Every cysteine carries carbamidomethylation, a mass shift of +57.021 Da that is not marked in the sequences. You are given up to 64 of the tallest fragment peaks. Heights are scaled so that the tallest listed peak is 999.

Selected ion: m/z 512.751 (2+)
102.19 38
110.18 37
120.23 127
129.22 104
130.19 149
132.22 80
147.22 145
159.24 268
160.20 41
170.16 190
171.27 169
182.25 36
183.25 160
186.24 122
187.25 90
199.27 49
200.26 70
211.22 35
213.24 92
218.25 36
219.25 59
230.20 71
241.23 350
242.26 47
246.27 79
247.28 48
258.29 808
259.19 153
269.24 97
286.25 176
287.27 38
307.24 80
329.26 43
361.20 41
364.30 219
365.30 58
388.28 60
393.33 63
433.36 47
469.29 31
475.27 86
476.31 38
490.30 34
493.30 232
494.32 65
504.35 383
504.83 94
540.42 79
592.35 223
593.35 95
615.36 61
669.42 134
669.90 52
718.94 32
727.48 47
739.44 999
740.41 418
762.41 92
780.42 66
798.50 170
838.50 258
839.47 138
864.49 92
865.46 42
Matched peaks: 147.22 y1, 307.24 y2, 364.30 y3, 493.30 y4, 592.35 y5, 739.44 y6, 838.50 y7, 286.25 b2, 433.36 b3, 129.22 y1-H2O, 130.19 y1-NH3, 475.27 y4-H2O, 269.24 b2-NH3, 258.29 a2, 120.23 imm F, 365.30 y3 iso1, 494.32 y4 iso1, 593.35 y5 iso1, 740.41 y6 iso1, 839.47 y7 iso1
Leading candidate: WVFVEGCK
ID confidence: 99%
Molecular formula: C48H69N11O12S | Calculated mass: 1023.4848 Da | Matched intensity: 53% | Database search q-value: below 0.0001 | Taxon: Nitrosopumilus maritimus

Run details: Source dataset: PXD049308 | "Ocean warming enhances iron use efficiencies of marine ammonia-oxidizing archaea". Source organism: Nitrosopumilus maritimus SCM1. The sample: strain: SCM1; material: whole cells; medium: trace metal clean medium with 1 mM ammonia. The digesting enzyme was trypsin. Instrument = Orbitrap Fusion. Low-resolution MS/MS; allow 0.5 m/z on fragment masses.